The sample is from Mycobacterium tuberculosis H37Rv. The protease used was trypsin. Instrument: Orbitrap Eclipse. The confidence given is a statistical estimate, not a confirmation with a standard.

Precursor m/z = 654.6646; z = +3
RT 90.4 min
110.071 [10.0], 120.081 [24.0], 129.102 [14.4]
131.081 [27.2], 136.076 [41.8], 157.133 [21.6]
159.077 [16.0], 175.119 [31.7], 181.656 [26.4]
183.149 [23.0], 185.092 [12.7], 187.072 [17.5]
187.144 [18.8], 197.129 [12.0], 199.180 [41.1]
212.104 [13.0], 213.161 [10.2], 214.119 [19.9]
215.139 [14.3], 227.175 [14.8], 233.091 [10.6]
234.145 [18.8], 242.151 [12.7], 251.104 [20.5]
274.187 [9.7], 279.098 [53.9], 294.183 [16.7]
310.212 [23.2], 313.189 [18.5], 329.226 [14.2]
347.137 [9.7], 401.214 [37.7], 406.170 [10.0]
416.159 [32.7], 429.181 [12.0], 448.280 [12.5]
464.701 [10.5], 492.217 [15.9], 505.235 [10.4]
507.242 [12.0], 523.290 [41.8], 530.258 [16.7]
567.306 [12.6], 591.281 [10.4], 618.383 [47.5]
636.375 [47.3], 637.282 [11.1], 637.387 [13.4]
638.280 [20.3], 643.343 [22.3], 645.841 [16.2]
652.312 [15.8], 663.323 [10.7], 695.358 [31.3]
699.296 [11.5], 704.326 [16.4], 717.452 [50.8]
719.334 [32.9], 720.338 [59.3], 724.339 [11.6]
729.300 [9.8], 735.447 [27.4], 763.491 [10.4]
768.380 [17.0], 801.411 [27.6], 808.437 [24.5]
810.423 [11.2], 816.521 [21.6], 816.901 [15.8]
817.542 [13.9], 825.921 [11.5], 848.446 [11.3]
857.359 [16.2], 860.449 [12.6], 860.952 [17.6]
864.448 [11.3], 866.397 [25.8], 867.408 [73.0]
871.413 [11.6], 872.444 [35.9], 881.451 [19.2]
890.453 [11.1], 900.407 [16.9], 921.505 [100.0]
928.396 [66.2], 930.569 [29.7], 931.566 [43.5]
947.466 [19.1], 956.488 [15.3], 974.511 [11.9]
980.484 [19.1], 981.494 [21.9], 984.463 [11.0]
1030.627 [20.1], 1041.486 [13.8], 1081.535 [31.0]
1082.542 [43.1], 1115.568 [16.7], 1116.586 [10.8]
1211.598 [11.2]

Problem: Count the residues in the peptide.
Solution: 19 amino acid residues.

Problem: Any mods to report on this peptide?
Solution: Yes. On the peptide: oxidation on M7.

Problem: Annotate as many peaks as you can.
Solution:
294.183  y2+ +FK
523.290  y4+ +TQ
636.375  y5+ +L
735.447  y6+ +V
921.505  y8+ +GE
159.077  b2+ +SA
729.300  b7+
857.359  b9+ +AG
429.181  b9++
928.396  b10+ +A
464.701  b10++
1041.486  b11+ +I
129.102  y1-H2O+
801.411  y15-NH3++
212.104  b3-H2O+
131.081  a2+
900.407  a10+
981.494  precursor++
242.151  int GAI
313.189  int AGAI
347.137  int M[+15.9949]AGA
110.071  H immonium
120.081  F immonium

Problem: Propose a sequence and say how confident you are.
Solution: SAANTHM[+15.9949]AGAIGEVLTQFK
Match confidence: very high, 99%
Probable second peptide in the scan: YDVNVVGLTLSK/2 at m/z 654.36, with y2+ 234.145, b2+ 279.098, y4+ 448.280, b5+ 591.281, y6+ 618.383, y7+ 717.452, y8+ 816.521, b8+ 860.449, y9+ 930.569